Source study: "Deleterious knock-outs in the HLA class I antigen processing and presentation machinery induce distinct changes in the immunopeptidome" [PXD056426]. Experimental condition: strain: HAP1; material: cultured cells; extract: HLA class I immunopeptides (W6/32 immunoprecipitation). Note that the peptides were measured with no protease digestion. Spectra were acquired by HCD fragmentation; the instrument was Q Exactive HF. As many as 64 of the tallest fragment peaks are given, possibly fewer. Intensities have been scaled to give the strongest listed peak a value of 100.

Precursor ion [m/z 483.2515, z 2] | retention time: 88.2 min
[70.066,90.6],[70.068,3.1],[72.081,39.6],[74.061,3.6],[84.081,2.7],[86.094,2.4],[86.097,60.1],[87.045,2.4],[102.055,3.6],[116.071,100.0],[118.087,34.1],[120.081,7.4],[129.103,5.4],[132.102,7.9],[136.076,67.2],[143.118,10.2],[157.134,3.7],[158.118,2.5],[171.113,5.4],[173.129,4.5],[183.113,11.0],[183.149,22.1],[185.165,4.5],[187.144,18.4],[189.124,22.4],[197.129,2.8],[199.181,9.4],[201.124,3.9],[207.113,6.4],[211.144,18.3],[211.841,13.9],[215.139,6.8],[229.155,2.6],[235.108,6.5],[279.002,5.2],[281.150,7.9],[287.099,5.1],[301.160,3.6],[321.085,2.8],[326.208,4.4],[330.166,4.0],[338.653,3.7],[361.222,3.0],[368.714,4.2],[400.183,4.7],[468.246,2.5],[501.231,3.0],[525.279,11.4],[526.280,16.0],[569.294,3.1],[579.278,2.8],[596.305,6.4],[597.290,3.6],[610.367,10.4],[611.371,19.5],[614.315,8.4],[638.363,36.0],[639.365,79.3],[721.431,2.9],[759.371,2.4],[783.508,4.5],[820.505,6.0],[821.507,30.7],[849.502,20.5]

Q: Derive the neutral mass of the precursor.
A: The calculation (m/z − 1.00728) × 2 returns 964.488 Da.

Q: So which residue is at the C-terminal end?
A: V (valine).

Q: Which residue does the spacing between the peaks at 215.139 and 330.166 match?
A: The observed gap, 115.027, agrees with the residue mass of aspartate (D), 115.027.

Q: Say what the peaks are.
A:
m/z 118.09: y1 +V
m/z 189.12: y2 +A
m/z 215.14: b2 +TL
m/z 330.17: b3 +D
m/z 501.23: b5 +GN
m/z 614.32: b6 +L
m/z 171.11: y2-H2O
m/z 197.13: b2-H2O
m/z 596.31: b6-H2O
m/z 597.29: b6-NH3
m/z 759.37: b7-H2O
m/z 74.06: a1
m/z 187.14: a2
m/z 287.10: int. DGN
m/z 400.18: int. LDGN
m/z 72.08: immonium V
m/z 86.10: immonium L/I
m/z 136.08: immonium Y

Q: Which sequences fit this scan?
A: TLDGNLYAV, 99%

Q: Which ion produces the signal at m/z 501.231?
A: The signal at m/z 501.231 is annotated b5: the first 5 residues (TLDGN), charge 1+.

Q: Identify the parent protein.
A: Kelch-like protein 17 (KLHL17, Q6TDP4), residues 480 to 488.

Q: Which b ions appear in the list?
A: b2, b3, b5 and b6.